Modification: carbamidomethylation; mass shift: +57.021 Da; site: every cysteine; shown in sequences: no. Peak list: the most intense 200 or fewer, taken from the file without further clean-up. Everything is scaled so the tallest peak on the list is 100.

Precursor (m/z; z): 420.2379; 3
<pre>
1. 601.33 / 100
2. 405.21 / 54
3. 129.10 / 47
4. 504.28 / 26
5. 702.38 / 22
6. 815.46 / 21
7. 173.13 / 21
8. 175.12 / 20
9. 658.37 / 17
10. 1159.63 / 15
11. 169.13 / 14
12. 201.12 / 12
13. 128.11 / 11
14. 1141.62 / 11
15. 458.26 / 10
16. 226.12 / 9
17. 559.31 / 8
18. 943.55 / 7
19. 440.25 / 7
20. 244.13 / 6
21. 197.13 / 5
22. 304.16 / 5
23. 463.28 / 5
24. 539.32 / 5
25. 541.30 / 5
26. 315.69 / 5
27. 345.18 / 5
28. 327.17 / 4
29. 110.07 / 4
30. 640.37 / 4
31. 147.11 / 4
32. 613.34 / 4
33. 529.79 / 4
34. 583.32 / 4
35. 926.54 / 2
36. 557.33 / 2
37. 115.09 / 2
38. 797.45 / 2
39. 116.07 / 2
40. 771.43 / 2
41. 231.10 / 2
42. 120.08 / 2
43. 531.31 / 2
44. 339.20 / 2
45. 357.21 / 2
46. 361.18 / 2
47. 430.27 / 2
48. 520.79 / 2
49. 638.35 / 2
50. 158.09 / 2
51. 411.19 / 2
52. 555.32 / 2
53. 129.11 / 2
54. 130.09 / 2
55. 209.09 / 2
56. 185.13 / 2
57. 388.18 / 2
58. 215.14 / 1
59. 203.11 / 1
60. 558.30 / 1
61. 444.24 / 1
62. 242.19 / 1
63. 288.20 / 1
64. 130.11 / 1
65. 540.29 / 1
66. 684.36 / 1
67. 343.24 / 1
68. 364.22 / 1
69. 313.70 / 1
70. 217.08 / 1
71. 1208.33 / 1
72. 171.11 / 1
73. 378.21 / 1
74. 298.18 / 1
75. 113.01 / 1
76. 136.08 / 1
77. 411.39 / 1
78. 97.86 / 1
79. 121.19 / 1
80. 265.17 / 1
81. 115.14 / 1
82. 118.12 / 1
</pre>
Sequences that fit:
1. VTDKLTPVTER | very high, 99%
Elemental formula: C54H95N15O19; Monoisotopic mass: 1257.6929 Da; Precursor error: -0.8 ppm; Matched intensity: 71%; Backbone bonds with an ion: 10 of 10; From protein: Proteasome subunit beta (NEMVEDRAFT_v1g101124, A7S1L2); Protein positions: 27-37; Species: Nematostella vectensis; Order not shown by the fragments: none
Peak identities: 129.11 immonium R, 158.09 y1-NH3, 169.13 PV-CO internal, 173.13 a2, 175.12 y1, 197.13 PV internal, 201.12 b2, 203.11 y3 2+, 215.14 LT internal, 217.08 TD internal, 231.10 TE internal, 242.19 KL internal, 244.13 y4-NH3 2+, 304.16 y2, 327.17 TDK-H2O internal, 343.24 KLT internal, 345.18 TDK internal, 357.21 DKL internal, 388.18 y3-NH3, 405.21 y3, 444.24 b4, 458.26 TDKL internal, 463.28 y8-H2O 2+, 504.28 y4, 520.79 y9-H2O 2+, 529.79 y9 2+, 539.32 b5-H2O, 557.33 b5, 583.32 y5-H2O, 601.33 y5, 640.37 b6-H2O, 684.36 y6-H2O, 702.38 y6, 797.45 y7-H2O, 815.46 y7, 926.54 y8-NH3, 943.55 y8, 1141.62 y10-H2O, 1159.63 y10

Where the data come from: Sample: Nematostella vectensis. Protease for the digest: trypsin. Acquired on Q Exactive. These are deconvoluted peaks, so an ion of higher charge, the precursor included, can appear at its 1+ m/z.